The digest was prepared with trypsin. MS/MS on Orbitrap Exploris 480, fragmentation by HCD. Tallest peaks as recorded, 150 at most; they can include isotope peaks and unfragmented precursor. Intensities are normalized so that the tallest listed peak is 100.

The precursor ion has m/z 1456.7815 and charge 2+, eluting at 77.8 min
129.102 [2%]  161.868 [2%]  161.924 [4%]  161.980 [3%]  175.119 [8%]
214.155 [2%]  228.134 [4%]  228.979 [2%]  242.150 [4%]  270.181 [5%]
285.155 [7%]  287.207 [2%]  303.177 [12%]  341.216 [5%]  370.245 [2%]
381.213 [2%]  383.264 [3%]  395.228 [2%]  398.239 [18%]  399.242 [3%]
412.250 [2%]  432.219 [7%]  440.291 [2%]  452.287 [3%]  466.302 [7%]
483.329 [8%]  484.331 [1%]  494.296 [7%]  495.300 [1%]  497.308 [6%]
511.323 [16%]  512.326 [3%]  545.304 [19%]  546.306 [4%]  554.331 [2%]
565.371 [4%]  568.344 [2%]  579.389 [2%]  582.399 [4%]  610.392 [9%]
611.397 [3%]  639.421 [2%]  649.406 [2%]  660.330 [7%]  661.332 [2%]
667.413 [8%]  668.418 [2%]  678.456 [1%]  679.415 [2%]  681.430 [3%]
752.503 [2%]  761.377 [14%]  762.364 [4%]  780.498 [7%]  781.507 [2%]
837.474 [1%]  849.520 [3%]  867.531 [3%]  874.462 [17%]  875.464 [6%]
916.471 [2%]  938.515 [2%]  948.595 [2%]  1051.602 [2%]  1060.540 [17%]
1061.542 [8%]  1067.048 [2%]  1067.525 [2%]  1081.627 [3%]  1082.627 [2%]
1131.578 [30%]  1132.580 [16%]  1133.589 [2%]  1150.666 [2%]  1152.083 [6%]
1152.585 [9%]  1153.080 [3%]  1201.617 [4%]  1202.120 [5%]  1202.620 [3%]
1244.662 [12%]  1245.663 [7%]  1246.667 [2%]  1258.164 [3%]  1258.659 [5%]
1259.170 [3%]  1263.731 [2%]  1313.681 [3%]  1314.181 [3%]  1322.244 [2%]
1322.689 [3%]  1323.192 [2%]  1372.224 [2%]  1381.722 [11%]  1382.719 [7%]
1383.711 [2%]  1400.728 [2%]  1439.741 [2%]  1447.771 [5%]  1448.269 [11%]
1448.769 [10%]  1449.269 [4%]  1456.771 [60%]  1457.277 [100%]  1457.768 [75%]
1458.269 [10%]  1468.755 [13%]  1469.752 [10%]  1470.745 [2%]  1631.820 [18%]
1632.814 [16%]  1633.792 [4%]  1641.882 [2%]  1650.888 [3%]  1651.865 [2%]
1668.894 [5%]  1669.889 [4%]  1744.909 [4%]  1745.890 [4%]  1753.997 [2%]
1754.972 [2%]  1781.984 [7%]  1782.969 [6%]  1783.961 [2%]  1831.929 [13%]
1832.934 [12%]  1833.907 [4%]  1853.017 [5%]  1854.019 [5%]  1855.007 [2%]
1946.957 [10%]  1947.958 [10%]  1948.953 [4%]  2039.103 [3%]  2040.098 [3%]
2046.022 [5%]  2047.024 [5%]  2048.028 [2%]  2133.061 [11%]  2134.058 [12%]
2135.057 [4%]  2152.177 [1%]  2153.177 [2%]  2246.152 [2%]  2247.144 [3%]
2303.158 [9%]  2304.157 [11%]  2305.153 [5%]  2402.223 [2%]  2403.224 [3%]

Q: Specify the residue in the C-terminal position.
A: The residue is arginine (R).

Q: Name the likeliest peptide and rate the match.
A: LGVQLVGLSVDSIYSHIAWLTDIEQR [very strong]

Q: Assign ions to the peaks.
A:
mz,ion
175.119,y1
303.177,y2
432.219,y3
545.304,y4
660.330,y5
761.377,y6
874.462,y7
1060.540,y8
1131.578,y9
1244.662,y10
1381.722,y11
1468.755,y12
1631.820,y13
1744.909,y14
1831.929,y15
916.471,y15++
1946.957,y16
2046.022,y17
2133.061,y18
2246.152,y19
2303.158,y20
1152.083,y20++
2402.223,y21
1201.617,y21++
1258.164,y22++
270.181,b3
398.239,b4
511.323,b5
610.392,b6
667.413,b7
780.498,b8
867.531,b9
1081.627,b11
1668.894,b16
1781.984,b17
1853.017,b18
2039.103,b19
2152.177,b20
1313.681,y23-NH3++
381.213,b4-NH3
494.296,b5-NH3
649.406,b7-H2O
849.520,b9-H2O
948.595,b10-H2O
1263.731,b13-H2O
1650.888,b16-H2O
1651.865,b16-NH3
370.245,a4
483.329,a5
582.399,a6
639.421,a7
752.503,a8
1447.771,parent-H2O++
1448.269,parent-NH3++
1456.771,parent++
214.155,int QL-CO
228.134,int VQ
242.150,int QL
285.155,int GVQ
341.216,int VQL
383.264,int LVGL
399.242,b4 13C
484.331,a5 13C
495.300,b5-NH3 13C
512.326,b5 13C
546.306,y4 13C
611.397,b6 13C
661.332,y5 13C
668.418,b7 13C
781.507,b8 13C
875.464,y7 13C
1061.542,y8 13C
1082.627,b11 13C
1132.580,y9 13C
1133.589,y9 13C2
1152.585,y20++ 13C
1153.080,y20++ 13C2
1202.120,y21++ 13C
1202.620,y21++ 13C2
1245.663,y10 13C
1246.667,y10 13C2
1258.659,y22++ 13C
1259.170,y22++ 13C2
1314.181,y23-NH3++ 13C
1382.719,y11 13C
1383.711,y11 13C2
1448.769,parent-NH3++ 13C
1449.269,parent-NH3++ 13C2
1457.277,parent++ 13C
1457.768,parent++ 13C2
1458.269,parent++ 13C3
1469.752,y12 13C
1470.745,y12 13C2
1632.814,y13 13C
1669.889,b16 13C
1832.934,y15 13C
1854.019,b18 13C
1855.007,b18 13C2
1947.958,y16 13C
1948.953,y16 13C2
2040.098,b19 13C
2047.024,y17 13C
2048.028,y17 13C2
2134.058,y18 13C
2135.057,y18 13C2
2153.177,b20 13C
2247.144,y19 13C
2304.157,y20 13C
2305.153,y20 13C2
2403.224,y21 13C

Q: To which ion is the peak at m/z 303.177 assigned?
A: The ion observed at m/z 303.177 is y2. It represents the last 2 residues (QR), charge 1+.